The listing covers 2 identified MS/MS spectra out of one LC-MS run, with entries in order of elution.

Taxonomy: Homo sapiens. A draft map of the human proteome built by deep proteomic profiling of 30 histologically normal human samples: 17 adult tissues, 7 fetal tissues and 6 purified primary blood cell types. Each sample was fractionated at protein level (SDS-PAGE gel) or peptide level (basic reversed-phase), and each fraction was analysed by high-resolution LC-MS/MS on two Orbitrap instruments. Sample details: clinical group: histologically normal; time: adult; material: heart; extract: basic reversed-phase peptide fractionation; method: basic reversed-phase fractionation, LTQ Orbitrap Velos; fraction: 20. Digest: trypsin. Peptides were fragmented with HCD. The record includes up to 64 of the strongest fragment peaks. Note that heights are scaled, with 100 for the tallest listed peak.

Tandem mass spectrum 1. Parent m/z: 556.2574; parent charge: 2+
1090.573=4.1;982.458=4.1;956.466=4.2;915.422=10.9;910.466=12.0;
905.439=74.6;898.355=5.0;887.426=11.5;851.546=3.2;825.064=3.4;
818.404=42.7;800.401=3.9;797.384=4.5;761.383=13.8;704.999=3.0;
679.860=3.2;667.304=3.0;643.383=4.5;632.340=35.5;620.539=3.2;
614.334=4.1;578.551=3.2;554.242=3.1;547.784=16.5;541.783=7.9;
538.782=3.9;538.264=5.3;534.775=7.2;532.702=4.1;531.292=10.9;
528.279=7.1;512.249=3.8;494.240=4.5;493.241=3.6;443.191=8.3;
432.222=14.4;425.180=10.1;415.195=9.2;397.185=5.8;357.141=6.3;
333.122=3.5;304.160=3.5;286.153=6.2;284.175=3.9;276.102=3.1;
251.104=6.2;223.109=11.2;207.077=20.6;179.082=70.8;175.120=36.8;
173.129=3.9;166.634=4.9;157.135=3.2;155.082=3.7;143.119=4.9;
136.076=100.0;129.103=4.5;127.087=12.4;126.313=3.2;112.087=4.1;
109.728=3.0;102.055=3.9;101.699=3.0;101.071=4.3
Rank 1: [Carbamyl]-YSGETVQER
Certainty: 99%
Interpreted peaks:
- 101.071: imm(Q)
- 102.055: imm(E)
- 112.087: imm(R-17)
- 136.076: imm(Y)
- 175.120: y(1)
- 179.082: a(1)
- 207.077: b(1)
- 276.102: b(2)-18
- 286.153: y(2)-18
- 304.160: y(2)
- 333.122: b(3)-18
- 415.195: y(3)-17
- 432.222: y(3)
- 531.292: y(4)
- 614.334: y(5)-18
- 632.340: y(5)
- 761.383: y(6)
- 800.401: y(7)-18
- 818.404: y(7)
- 887.426: y(8)-18
- 905.439: y(8)

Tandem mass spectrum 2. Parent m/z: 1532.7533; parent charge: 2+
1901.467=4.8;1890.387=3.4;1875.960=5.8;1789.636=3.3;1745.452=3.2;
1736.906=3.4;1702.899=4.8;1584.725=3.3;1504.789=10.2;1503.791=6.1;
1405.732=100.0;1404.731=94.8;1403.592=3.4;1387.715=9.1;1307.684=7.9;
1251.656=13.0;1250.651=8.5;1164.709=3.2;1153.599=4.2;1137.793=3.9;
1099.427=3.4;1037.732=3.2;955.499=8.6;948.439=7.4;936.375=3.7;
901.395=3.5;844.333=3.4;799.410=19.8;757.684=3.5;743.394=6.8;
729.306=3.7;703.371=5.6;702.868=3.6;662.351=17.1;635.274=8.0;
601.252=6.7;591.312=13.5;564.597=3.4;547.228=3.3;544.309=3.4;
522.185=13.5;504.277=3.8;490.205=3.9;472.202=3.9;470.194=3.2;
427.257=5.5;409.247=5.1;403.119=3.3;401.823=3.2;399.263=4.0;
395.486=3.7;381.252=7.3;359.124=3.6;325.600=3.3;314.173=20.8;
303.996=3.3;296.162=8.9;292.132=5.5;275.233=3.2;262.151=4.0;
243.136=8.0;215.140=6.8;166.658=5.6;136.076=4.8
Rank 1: EIAIYQDDLEGDAQVPGPPTGVHASEISR
Certainty: 99%
Interpreted peaks:
- 136.076: imm(Y)
- 215.140: a(2)
- 243.136: b(2)
- 262.151: y(2)
- 292.132: int YQ
- 296.162: b(3)-18
- 314.173: b(3)
- 359.124: int QDD
- 399.263: a(4)
- 409.247: b(4)-18
- 427.257: b(4)
- 504.277: y(4)
- 522.185: int YQDD
- 591.312: y(5)
- 662.351: y(6)
- 702.868: y(14)^2
- 703.371: y(14)^2 13C
- 743.394: y(15)-18^2
- 799.410: y(7)
- 948.439: b(8)
- 955.499: y(9)
- 1153.599: y(11)
- 1250.651: y(12)
- 1251.656: y(12) 13C
- 1307.684: y(13)
- 1387.715: y(14)-17
- 1404.731: y(14)
- 1405.732: y(14) 13C
- 1503.791: y(15)
- 1504.789: y(15) 13C
- 1702.899: y(17)